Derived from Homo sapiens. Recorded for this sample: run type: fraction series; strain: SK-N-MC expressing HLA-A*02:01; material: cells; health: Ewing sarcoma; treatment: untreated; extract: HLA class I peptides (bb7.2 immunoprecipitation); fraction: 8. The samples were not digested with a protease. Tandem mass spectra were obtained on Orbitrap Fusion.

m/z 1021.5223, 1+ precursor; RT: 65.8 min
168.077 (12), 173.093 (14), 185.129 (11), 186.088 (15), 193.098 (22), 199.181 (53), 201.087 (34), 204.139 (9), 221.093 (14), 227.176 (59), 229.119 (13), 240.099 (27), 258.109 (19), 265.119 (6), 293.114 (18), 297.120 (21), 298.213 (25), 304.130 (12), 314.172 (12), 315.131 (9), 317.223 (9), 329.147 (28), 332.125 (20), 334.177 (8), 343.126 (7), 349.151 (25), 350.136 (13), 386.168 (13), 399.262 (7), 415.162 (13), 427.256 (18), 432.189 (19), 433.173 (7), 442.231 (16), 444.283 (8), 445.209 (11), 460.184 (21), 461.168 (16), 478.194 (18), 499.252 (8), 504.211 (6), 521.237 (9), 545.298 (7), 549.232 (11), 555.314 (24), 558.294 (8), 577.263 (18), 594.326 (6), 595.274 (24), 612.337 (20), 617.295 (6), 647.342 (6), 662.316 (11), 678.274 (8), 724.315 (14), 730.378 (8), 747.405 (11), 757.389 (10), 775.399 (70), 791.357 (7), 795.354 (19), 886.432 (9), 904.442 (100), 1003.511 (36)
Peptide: LLAEQGYEV
Confidence: 0.99
Mods: none
Elemental formula: C46H72N10O16
Precursor mass error: +2.2 ppm
Matched intensity: 78%
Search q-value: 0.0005
Organism: Homo sapiens
Precursor neutral mass: 1020.515 Da
Ions assigned:
168.077 12 ?
173.093 14 internal AE-CO
185.129 11 internal LA
186.088 15 internal QG
193.098 22 internal GY-CO
199.181 53 a2+
201.087 34 internal AE
204.139 9 ?
221.093 14 internal GY
227.176 59 b2+
229.119 13 y2-H2O+
240.099 27 internal EQ-H2O
258.109 19 internal EQ
265.119 6 internal YE-CO
293.114 18 internal YE
297.120 21 internal EQG-H2O
298.213 25 b3+
304.130 12 ?
314.172 12 internal LAE
315.131 9 internal EQG
317.223 9 ?
329.147 28 internal AEQ
332.125 20 internal GYE-H2O
334.177 8 ?
343.126 7 ?
349.151 25 internal QGY
350.136 13 internal GYE
386.168 13 internal AEQG
399.262 7 a4+
415.162 13 ?
427.256 18 b4+
432.189 19 ?
433.173 7 ?
442.231 16 internal LAEQ
444.283 8 ?
445.209 11 ?
460.184 21 ?
461.168 16 ?
478.194 18 internal EQGY
499.252 8 ?
504.211 6 ?
521.237 9 ?
545.298 7 ?
549.232 11 ?
555.314 24 b5+
558.294 8 ?
577.263 18 y5-H2O+
594.326 6 b6-H2O+
595.274 24 y5+
612.337 20 b6+
617.295 6 ?
647.342 6 ?
662.316 11 ?
678.274 8 ?
724.315 14 y6+
730.378 8 ?
747.405 11 a7+
757.389 10 b7-H2O+
775.399 70 b7+
791.357 7 ?
795.354 19 y7+
886.432 9 b8-H2O+
904.442 100 b8+
1003.511 36 precursor-H2O+